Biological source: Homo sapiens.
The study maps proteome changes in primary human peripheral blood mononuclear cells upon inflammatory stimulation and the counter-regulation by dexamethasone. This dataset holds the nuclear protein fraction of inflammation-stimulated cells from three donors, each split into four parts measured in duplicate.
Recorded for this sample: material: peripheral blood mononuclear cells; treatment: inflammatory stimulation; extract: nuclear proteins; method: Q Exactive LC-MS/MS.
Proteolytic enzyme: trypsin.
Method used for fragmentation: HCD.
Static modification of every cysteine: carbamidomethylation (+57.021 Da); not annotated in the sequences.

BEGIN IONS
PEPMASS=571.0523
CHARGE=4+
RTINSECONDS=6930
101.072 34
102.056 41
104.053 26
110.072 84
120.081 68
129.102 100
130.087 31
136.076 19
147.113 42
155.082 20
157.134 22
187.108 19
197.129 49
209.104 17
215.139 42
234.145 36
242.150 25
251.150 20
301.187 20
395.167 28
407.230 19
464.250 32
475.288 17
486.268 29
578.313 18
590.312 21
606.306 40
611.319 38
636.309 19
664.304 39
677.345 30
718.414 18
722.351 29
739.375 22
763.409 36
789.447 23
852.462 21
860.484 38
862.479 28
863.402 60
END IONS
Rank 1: ELMLHAADVEALQAAKEQVSK
Reliability: 90%
Mods: none
Calculated mass: 2280.1784 Da
Precursor error: +0.7 ppm
Bonds covered: 6 of 20
From protein: Nucleoprotein TPR (TPR, P12270)
Order not fixed by the main ion series: E1-Q13, E17-V19
Peak identities: 147.113 [y1] | 234.145 [y2] | 590.312 [y5] | 718.414 [y6] | 789.447 [y7] | 860.484 [y8] | 129.102 [y1-H2O] | 130.087 [y1-NH3] | 606.306 [b5-H2O] | 677.345 [b6-H2O] | 863.402 [b8-H2O] | 102.056 [a1] | 215.139 [a2] | 187.108 [internal VS] | 209.104 [internal HA] | 242.150 [internal LQ] | 251.150 [internal LH] | 395.167 [internal HAAD] | 101.072 [immonium Q] | 104.053 [immonium M] | 110.072 [immonium H]